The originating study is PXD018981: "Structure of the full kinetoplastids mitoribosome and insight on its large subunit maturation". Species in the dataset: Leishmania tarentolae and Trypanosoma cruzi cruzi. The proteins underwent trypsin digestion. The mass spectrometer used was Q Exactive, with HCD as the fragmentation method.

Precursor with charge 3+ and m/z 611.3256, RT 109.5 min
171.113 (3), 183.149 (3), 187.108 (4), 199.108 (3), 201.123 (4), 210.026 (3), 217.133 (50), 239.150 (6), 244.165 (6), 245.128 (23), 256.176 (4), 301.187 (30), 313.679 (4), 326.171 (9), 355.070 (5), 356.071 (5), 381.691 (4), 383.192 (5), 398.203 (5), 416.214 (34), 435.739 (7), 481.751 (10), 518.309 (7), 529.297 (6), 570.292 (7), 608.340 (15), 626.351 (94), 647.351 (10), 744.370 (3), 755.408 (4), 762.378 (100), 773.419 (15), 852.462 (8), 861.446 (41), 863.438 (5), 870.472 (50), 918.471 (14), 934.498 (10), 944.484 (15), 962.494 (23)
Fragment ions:
y2	244.165
y3	301.187
y4	416.214
y5	529.297
y6	626.351
y6²⁺	313.679
y7	773.419
y8	870.472
y8²⁺	435.739
b2	256.176
b4	518.309
b5	647.351
b6	762.378
b6²⁺	381.691
b7	861.446
b8	962.494
b8²⁺	481.751
y4-H2O	398.203
b2-NH3	239.150
b6-H2O	744.370
b8-H2O	944.484
a8	934.498
int(TP-CO)	171.113
int(TP)	199.108
int(VT)	201.123
int(PF-CO)	217.133
int(PF)	245.128
int(PLN(deam))	326.171
int(PLN(deam)G)	383.192
int(PFPLN(deam))	570.292
Sequences that fit:
  VRYVEDVTPFPLN(deam)GPK, 99%
Monoisotopic mass: 1830.9516 Da
Share of listed intensity explained: 90%
Protein match: Uncharacterized protein (LtaPh_0503500, A0A640K7X8)
Protein positions: 353-368
Measured neutral mass: 1830.955 Da
Order not shown by the fragments: V1-R2, Y3-V4, P15-K16